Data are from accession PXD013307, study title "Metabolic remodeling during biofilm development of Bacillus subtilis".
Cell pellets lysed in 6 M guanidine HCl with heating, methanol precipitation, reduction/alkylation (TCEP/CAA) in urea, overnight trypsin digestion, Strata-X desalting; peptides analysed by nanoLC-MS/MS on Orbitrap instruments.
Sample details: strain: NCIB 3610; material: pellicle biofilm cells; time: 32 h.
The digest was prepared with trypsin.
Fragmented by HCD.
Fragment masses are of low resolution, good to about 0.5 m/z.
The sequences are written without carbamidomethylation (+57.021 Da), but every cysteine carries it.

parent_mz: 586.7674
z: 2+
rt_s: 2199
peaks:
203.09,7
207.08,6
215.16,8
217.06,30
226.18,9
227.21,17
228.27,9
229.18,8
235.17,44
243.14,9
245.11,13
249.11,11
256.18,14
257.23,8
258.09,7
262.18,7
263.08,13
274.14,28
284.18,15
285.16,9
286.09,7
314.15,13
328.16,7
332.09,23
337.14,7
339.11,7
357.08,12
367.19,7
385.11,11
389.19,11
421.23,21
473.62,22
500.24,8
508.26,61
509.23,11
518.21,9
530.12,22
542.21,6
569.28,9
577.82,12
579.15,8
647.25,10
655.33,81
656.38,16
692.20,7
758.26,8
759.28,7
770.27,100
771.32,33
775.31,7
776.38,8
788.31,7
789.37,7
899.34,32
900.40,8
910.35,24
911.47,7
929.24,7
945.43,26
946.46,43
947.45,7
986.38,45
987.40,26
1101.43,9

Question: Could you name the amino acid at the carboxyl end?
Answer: Arginine [R].

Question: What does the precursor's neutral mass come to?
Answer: The value is 1171.520 Da, the product of (m/z − 1.00728) and 2.

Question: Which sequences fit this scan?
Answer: ADSEDFSFVR
Probability correct: 0.99
Other candidates: nothing close

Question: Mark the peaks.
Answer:
| m/z | ion |
|---|---|
| 256.18 | y2-H2O |
| 274.14 | y2 or b3 |
| 328.16 | y5(2+) |
| 385.11 | b4-H2O |
| 421.23 | y3 |
| 508.26 | y4 |
| 509.23 | y4 iso1 |
| 518.21 | b5 |
| 542.21 | y9-H2O(2+) |
| 577.82 | prec-H2O(2+) |
| 647.25 | b6-H2O |
| 655.33 | y5 |
| 656.38 | y5 iso1 |
| 770.27 | y6 |
| 771.32 | y6 iso1 |
| 899.34 | y7 or b8 |
| 986.38 | y8 |
| 987.40 | y8 iso1 |
| 1101.43 | y9 |